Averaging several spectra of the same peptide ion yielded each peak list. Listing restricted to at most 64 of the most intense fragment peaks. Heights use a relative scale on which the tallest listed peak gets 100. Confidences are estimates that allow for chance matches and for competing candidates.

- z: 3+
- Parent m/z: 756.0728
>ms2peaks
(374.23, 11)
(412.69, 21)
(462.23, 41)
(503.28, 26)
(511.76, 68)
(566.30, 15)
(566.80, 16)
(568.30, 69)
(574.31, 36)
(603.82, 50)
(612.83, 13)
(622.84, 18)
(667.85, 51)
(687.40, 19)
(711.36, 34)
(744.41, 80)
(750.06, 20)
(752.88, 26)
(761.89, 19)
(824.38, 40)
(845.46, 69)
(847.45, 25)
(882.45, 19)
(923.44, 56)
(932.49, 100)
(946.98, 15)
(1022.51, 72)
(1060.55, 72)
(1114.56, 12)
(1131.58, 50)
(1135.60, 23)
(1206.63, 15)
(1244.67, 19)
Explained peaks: 374.23: y3 +VQK, 503.28: y4 +E, 574.31: y5 +A, 687.40: y6 +L, 744.41: y7 +G, 845.46: y8 +T, 932.49: y9 +S, 1060.55: y10 +Q, 1131.58: y11 +A, 566.30: y11++, 1244.67: y12 +I, 622.84: y12++, 824.38: b8, 412.69: b8++, 923.44: b9 +V, 462.23: b9++, 1022.51: b10 +V, 511.76: b10++, 1135.60: b11 +I, 568.30: b11++, 1206.63: b12 +A, 603.82: b12++, 667.85: b13++ +Q, 711.36: b14++ +S, 761.89: b15++ +T, 882.45: b18++ +GLA, 946.98: b19++ +E, 1114.56: y11-NH3, 752.88: b15-H2O++, 750.06: parent-H2O+++, 566.80: y11++ iso1
Best hit: PRPDGSVDVVIAQSTGLAEVQK (99%)
Formula: C97H164N28O34; Order not fixed by the main ion series: P1-D8, V20-K22

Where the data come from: The sample analysed here came from Zea mays. The data were collected using CID fragmentation.